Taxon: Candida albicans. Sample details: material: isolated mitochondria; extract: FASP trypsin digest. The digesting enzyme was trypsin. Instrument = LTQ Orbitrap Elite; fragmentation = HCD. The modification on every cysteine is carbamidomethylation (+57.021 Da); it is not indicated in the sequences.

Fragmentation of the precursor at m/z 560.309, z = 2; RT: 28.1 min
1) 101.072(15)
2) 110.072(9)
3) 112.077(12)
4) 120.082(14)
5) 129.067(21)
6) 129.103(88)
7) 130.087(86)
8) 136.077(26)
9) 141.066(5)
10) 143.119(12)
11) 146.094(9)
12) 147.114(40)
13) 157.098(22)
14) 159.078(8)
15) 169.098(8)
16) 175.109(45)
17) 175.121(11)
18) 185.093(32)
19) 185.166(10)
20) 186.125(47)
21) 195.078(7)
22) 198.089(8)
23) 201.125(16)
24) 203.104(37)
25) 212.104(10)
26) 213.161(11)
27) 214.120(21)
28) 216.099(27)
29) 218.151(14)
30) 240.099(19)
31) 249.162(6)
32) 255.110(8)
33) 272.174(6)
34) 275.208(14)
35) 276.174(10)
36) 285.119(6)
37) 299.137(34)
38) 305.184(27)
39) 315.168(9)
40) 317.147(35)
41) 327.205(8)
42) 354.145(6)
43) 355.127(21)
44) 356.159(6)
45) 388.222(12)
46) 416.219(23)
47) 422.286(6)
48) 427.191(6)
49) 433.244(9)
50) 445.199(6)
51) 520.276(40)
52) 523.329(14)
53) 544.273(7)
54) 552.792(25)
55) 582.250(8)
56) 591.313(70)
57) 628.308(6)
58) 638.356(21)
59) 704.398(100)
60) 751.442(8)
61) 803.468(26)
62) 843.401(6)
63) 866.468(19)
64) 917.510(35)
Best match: TTNVLASQSAK [firm]
Mods: none
Backbone bonds with an ion: 9 of 10
Organism: Candida albicans
Neutral mass: 1118.603 Da
Termini: one end was not made by the enzyme
Stretches of unproven order: none
Marked peaks: 147.114 y_1 | 218.151 y_2 | 305.184 y_3 | 433.244 y_4 | 520.276 y_5 | 591.313 y_6 | 704.398 y_7 | 803.468 y_8 | 917.510 y_9 | 203.104 b_2 | 317.147 b_3 | 416.219 b_4 | 129.103 y_1-18 | 130.087 y_1-17 | 201.125 y_2-17 | 185.093 b_2-18 | 299.137 b_3-18 | 175.109 a_2 | 388.222 a_4 | 141.066 internal AS-18 | 159.078 internal AS | 185.166 internal VL-28 | 186.125 internal NV-28 | 198.089 internal TN-18 | 213.161 internal VL | 214.120 internal NV | 216.099 internal TN | 315.168 internal TNV | 327.205 internal NVL | 101.072 immonium Q